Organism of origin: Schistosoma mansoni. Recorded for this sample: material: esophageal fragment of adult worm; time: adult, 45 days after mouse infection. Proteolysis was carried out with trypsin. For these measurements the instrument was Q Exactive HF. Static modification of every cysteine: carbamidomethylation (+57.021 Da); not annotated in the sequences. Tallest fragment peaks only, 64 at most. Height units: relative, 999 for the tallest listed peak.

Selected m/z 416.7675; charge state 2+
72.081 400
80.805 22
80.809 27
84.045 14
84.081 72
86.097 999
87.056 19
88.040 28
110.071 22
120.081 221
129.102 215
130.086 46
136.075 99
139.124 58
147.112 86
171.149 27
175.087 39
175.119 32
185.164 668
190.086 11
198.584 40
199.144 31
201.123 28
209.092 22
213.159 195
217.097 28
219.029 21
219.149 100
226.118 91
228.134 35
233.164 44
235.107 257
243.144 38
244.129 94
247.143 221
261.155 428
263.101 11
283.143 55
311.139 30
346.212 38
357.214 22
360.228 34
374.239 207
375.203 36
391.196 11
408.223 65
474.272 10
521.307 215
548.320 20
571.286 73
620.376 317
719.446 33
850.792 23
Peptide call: LVVFINK
Confidence: secure, 99%
Elemental formula: C41H69N9O9
Monoisotopic mass: 831.5218 Da
Precursor error: -1.7 ppm
Cleavages seen: 6 of 6
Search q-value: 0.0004
Source protein: Elongation factor Tu (G4V780)
Location: 166-172
Protein's organism: Schistosoma mansoni
Annotation:
147.112	y_1
261.155	y_2
374.239	y_3
521.307	y_4
620.376	y_5
719.446	y_6
360.228	y_6^2
213.159	b_2
129.102	y_1-H2O
130.086	y_1-NH3
243.144	y_2-H2O
244.129	y_2-NH3
357.214	y_3-NH3
185.164	a_2
171.149	VV-CO internal
199.144	VV internal
219.149	VF-CO internal
228.134	IN internal
247.143	VF internal
346.212	VVF internal
375.203	FIN internal
474.272	VFIN internal
72.081	immonium V
84.081	immonium K-NH3
86.097	immonium L/I
87.056	immonium N
120.081	immonium F